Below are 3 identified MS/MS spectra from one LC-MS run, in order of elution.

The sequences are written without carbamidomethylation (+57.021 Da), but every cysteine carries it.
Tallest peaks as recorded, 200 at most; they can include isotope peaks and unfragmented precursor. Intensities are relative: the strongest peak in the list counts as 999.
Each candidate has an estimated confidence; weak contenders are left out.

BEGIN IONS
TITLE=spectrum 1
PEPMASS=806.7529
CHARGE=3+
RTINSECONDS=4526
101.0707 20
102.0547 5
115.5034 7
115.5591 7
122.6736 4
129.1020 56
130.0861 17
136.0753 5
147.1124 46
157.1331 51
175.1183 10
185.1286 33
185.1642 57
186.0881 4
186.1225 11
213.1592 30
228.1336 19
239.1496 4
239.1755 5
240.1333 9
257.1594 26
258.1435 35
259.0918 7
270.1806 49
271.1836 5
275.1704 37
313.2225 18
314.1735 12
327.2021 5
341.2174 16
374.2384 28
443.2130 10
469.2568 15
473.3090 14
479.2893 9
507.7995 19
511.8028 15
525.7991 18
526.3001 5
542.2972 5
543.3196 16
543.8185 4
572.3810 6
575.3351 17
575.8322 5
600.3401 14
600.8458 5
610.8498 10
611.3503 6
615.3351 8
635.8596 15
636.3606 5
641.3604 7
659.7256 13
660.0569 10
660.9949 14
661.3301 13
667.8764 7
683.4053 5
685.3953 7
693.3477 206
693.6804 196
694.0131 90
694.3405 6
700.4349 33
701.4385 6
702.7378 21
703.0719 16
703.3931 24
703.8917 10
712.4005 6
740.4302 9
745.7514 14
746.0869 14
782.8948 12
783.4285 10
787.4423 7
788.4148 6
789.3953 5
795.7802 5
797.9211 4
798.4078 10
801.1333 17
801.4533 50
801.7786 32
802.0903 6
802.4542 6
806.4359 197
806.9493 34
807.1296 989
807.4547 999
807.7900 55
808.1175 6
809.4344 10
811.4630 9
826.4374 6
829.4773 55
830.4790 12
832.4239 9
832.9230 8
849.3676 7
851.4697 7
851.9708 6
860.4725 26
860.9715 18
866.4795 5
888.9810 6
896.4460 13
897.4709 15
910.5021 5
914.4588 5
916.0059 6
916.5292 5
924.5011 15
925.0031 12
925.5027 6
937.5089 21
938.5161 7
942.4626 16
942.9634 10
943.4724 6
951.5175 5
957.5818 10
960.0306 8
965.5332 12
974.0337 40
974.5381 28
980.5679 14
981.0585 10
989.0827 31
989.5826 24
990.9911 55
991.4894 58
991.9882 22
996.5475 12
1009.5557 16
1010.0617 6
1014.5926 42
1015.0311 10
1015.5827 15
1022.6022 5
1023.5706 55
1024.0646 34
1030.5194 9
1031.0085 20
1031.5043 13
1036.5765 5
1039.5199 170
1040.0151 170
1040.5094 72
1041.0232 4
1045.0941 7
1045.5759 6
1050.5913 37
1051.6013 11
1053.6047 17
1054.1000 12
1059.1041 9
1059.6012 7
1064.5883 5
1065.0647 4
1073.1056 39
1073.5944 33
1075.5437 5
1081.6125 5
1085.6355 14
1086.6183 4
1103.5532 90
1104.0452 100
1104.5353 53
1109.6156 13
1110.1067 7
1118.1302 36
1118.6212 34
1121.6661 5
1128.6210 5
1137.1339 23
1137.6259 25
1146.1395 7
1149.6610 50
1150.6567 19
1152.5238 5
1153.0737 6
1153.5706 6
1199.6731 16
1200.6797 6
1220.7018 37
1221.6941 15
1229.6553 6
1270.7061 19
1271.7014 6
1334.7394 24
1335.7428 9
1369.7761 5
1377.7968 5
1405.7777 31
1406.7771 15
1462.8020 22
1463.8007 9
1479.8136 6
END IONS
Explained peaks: {"175.12": "y1", "1229.66": "y11", "615.34": "y11²⁺", "782.89": "y14²⁺", "832.42": "y15²⁺", "942.46": "y17²⁺", "990.99": "y18²⁺", "1039.52": "y19²⁺", "1103.55": "y21²⁺", "1153.07": "y22²⁺", "213.16": "b2", "270.18": "b3", "341.22": "b4", "542.30": "y10-NH3²⁺", "1030.52": "y19-H2O²⁺", "1031.01": "y19-NH3²⁺", "185.16": "a2", "313.22": "a4", "228.13": "VGA internal", "101.07": "imm(Q)", "102.05": "imm(E)", "136.08": "imm(Y)", "271.18": "b3+i", "832.92": "y15²⁺+i", "942.96": "y17²⁺+i", "943.47": "y17²⁺+2i", "991.49": "y18²⁺+i", "991.99": "y18²⁺+2i", "1031.50": "y19-NH3²⁺+i", "1040.02": "y19²⁺+i", "1040.51": "y19²⁺+2i", "1104.05": "y21²⁺+i", "1153.57": "y22²⁺+i"}
Likeliest peptide: LVGAPPGYVGYDEGGQLTEAIRR
Match confidence: 90%
Monoisotopic mass: 2417.2339 Da
Observed mass: 2417.237 Da
Likely interfering peptide: AIEEPLRQIVANAGKEGAVVVQK (3+), giving y1 147.11, b2 185.13, y2 275.17, b3 314.17, y3 374.24, b4 443.21, y4 473.31, y7 700.43, y8 829.48, b8 937.51, y10 1014.59, b9 1050.59, y11 1085.64, b10 1149.66, y12 1199.67, b11 1220.70, y13 1270.71, b12 1334.74, y14 1369.78, b13 1405.78, b14 1462.80

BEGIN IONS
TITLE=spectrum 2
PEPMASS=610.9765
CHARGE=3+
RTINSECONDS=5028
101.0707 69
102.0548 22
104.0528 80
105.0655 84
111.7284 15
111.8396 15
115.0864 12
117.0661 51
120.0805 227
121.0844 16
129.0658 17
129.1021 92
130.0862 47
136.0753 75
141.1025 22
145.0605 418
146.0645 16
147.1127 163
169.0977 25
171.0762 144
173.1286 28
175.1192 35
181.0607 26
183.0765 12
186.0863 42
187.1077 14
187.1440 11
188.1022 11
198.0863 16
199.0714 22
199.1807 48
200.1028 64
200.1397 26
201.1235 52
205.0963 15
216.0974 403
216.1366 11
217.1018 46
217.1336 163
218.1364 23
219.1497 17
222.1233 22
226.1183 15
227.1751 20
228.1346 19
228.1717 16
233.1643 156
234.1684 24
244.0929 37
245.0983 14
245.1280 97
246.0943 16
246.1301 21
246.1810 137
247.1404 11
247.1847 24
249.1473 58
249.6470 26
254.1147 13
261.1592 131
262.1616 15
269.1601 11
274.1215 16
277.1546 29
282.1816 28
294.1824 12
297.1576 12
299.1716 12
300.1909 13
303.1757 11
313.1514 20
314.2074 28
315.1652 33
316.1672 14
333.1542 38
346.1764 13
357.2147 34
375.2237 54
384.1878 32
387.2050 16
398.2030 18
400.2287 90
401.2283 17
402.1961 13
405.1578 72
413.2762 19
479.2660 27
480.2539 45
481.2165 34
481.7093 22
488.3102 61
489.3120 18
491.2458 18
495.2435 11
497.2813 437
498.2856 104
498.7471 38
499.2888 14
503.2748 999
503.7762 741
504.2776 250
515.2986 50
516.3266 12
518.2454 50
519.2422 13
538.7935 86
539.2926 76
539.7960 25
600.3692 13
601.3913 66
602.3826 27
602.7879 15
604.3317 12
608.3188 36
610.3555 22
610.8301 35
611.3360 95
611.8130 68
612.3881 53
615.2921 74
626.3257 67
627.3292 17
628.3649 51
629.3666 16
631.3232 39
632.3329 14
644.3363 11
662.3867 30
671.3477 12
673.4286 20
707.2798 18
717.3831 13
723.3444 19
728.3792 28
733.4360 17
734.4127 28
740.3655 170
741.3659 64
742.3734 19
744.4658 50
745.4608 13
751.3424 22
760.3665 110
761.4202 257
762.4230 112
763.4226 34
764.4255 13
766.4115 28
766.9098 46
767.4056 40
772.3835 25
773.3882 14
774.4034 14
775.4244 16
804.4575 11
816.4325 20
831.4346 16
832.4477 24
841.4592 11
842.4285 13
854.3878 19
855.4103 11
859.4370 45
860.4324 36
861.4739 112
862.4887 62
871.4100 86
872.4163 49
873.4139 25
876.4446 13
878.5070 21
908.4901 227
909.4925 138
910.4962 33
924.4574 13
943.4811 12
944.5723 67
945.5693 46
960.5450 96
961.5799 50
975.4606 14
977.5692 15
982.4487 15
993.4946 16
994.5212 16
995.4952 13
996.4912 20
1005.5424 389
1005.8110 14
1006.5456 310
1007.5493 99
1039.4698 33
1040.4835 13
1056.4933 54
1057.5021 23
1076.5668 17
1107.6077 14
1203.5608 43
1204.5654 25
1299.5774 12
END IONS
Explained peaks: {"175.12": "y1", "303.18": "y3", "400.23": "y4", "497.28": "y5", "249.15": "y5²⁺", "626.33": "y6", "740.37": "y7", "871.41": "y8", "1056.49": "y10", "1203.56": "y11", "216.10": "b2", "315.17": "b3", "402.20": "b4", "628.36": "b6", "775.42": "b7", "832.45": "b8", "480.25": "y5-NH3", "608.32": "y6-H2O", "723.34": "y7-NH3", "854.39": "y8-NH3", "982.45": "y9-NH3", "1039.47": "y10-NH3", "198.09": "b2-H2O", "199.07": "b2-NH3", "297.16": "b3-H2O", "384.19": "b4-H2O", "943.48": "b9-NH3", "188.10": "a2", "600.37": "a6", "804.46": "a8", "226.12": "PGA internal", "282.18": "VSL-H2O internal", "300.19": "VSL internal", "314.21": "SLI internal", "333.15": "FGQ internal", "413.28": "VSLI internal", "101.07": "imm(Q)", "102.05": "imm(E)", "104.05": "imm(M)", "120.08": "imm(F)", "121.08": "imm(F)+i", "217.10": "b2+i", "249.65": "y5²⁺+i", "316.17": "b3+i", "401.23": "y4+i", "498.29": "y5+i", "499.29": "y5+2i", "627.33": "y6+i", "629.37": "b6+i", "741.37": "y7+i", "742.37": "y7+2i", "872.42": "y8+i", "873.41": "y8+2i", "1057.50": "y10+i", "1204.57": "y11+i"}
Likeliest peptide: SQVSLIFGQMNEPPGAR
Match confidence: 99%
Monoisotopic mass: 1829.9094 Da
Observed mass: 1829.908 Da
Likely interfering peptide: SGAPFCLLEVK (2+), giving b2 145.06, y1 147.11, y2 246.18, b4 313.15, y3 375.22, y4 488.31, y5 601.39, y6 761.42, y7 908.49, b9 975.46, y8 1005.54

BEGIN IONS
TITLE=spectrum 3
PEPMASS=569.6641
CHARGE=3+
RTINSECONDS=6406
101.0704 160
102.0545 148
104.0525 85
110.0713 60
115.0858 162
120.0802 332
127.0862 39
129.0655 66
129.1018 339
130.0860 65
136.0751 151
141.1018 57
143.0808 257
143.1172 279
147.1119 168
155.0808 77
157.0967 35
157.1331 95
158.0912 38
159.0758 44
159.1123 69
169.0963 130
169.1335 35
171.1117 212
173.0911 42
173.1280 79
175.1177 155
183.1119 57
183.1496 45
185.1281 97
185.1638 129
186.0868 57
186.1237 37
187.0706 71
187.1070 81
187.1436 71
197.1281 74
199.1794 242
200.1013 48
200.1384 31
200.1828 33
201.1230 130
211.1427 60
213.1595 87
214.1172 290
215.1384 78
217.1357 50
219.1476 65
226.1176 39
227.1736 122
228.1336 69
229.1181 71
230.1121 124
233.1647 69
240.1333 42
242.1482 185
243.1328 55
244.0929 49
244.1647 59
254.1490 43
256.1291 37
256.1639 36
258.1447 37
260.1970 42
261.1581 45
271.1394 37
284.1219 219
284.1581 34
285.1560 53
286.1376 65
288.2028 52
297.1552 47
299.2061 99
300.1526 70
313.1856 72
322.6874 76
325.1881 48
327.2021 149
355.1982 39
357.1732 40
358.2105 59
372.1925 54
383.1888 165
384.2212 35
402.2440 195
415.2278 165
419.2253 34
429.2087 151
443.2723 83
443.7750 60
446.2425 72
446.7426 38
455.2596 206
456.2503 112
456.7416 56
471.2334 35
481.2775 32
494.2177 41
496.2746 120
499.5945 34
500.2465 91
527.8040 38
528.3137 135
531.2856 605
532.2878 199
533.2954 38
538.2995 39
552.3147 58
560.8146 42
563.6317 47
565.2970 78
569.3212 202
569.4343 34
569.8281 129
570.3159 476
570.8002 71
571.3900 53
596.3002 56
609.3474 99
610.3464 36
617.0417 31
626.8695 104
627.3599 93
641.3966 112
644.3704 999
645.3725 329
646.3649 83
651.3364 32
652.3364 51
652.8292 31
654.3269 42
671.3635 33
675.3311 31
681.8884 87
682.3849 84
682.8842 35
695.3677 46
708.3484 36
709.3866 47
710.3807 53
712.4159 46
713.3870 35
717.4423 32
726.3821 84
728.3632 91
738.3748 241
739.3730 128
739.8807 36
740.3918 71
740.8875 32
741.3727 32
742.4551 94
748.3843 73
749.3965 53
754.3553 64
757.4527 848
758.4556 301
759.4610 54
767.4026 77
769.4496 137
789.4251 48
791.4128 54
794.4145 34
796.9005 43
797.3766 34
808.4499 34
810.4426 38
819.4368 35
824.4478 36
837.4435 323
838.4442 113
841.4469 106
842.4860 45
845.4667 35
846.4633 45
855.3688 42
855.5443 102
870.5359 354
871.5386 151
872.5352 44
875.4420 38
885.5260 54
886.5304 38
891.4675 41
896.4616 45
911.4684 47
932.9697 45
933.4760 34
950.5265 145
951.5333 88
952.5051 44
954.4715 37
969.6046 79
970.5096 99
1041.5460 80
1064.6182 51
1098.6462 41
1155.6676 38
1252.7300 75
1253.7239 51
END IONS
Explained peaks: {"175.12": "y1", "288.20": "y2", "402.24": "y3", "531.29": "y4", "644.37": "y5", "322.69": "y5²⁺", "757.45": "y6", "870.54": "y7", "969.60": "y8", "1098.65": "y9", "1155.67": "y10", "1252.73": "y11", "626.87": "y11²⁺", "143.08": "b2", "214.12": "b3", "327.20": "b4", "455.26": "b5", "552.31": "b6", "738.37": "b8", "837.44": "b9", "950.53": "b10", "158.09": "y1-NH3", "681.89": "y12-H2O²⁺", "819.44": "b9-H2O", "115.09": "a2", "186.12": "a3", "299.21": "a4", "710.38": "a8", "127.09": "PG-CO internal", "155.08": "PG internal", "157.13": "AL-CO internal", "159.08": "GE-CO internal", "185.13": "AL internal", "185.16": "VL-CO internal", "187.07": "GE internal", "199.18": "LL-CO internal", "200.14": "NL-CO internal", "201.12": "EV-CO internal", "213.16": "VL internal", "215.14": "LE-CO internal", "226.12": "QP internal", "227.17": "LL internal", "228.13": "NL internal", "229.12": "EV internal", "242.15": "LQ internal", "243.13": "LE internal", "244.09": "EN internal", "256.16": "AAL internal", "284.12": "PGE internal", "286.14": "GEV internal", "313.19": "ALQ internal", "357.17": "LEN internal", "383.19": "PGEV internal", "384.22": "AALQ internal", "496.27": "PGEVL internal", "101.07": "imm(Q)", "102.05": "imm(E)", "200.18": "LL-CO internal+i", "532.29": "y4+i", "533.30": "y4+2i", "645.37": "y5+i", "682.38": "y12-H2O²⁺+i", "682.88": "y12-H2O²⁺+2i", "739.37": "b8+i", "758.46": "y6+i", "759.46": "y6+2i", "838.44": "b9+i", "871.54": "y7+i", "872.54": "y7+2i", "951.53": "b10+i", "1253.72": "y11+i"}
Likeliest peptide: AAALQPGEVLLLENLR
Match confidence: 99%
Monoisotopic mass: 1705.9727 Da
Observed mass: 1705.970 Da

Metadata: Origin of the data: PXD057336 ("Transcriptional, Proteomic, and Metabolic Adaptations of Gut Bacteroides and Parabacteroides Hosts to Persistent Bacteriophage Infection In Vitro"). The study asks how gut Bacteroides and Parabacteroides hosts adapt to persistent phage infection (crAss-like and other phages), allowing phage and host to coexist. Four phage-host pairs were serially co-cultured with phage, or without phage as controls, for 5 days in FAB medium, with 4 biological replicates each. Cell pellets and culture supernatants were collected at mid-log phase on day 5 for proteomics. Digest: trypsin. How were the spectra acquired? On Orbitrap Exploris 480, using HCD.